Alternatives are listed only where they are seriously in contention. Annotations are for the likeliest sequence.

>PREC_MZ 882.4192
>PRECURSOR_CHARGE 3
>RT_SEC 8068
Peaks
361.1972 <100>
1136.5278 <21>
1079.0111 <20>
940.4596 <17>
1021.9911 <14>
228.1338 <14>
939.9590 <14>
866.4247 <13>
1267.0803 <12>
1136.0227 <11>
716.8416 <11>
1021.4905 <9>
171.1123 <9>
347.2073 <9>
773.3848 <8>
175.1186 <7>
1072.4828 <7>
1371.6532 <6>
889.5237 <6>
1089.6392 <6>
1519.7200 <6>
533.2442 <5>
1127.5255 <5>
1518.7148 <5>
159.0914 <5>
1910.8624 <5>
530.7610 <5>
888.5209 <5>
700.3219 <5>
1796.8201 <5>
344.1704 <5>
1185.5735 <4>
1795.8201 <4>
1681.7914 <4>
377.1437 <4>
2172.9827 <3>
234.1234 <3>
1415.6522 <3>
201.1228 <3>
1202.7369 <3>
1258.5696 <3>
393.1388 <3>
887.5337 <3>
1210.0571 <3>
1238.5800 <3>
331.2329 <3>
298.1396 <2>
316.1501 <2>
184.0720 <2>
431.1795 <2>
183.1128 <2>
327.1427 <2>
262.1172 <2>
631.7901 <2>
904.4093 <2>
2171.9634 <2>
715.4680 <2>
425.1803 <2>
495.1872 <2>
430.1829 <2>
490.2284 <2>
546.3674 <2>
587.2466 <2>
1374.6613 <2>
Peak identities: [(175.1186, "y1"), (361.1972, "y2"), (533.2442, "y4"), (904.4093, "y7"), (530.7610, "y8(2+)"), (631.7901, "y10(2+)"), (716.8416, "y12(2+)"), (773.3848, "y13(2+)"), (866.4247, "y14(2+)"), (939.9590, "y15(2+)"), (1021.4905, "y16(2+)"), (1079.0111, "y17(2+)"), (1136.0227, "y18(2+)"), (171.1123, "b2"), (228.1338, "b3"), (344.1704, "y2-17"), (1415.6522, "y12-17"), (587.2466, "b6-17"), (183.1128, "internal LS-18"), (201.1228, "internal LS"), (234.1234, "internal FN-28"), (262.1172, "internal FN"), (298.1396, "internal LSD-18"), (316.1501, "internal LSD"), (377.1437, "internal FNN[Deamidated]"), (393.1388, "internal NN[Deamidated]Y"), (159.0914, "immonium W"), (940.4596, "y15(2+) M+1"), (1021.9911, "y16(2+) M+1"), (1136.5278, "y18(2+) M+1")]
Possible identities:
1. IGGFNN[Deamidated]YFWIGLSDRELEGDWR | less likely
2. IGGFN[Deamidated]NYFWIGLSDRELEGDWR | less likely
Positional isomers that this scan does not fully resolve.
Measured neutral mass: 2644.236 Da

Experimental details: Species: Salmo salar. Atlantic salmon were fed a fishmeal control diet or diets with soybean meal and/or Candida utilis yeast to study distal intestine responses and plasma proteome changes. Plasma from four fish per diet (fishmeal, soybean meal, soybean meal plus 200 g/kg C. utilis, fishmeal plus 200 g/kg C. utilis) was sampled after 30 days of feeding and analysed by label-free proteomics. Recorded for this sample: material: blood plasma. The protein sample was treated with trypsin for digestion. Recorded on Q Exactive.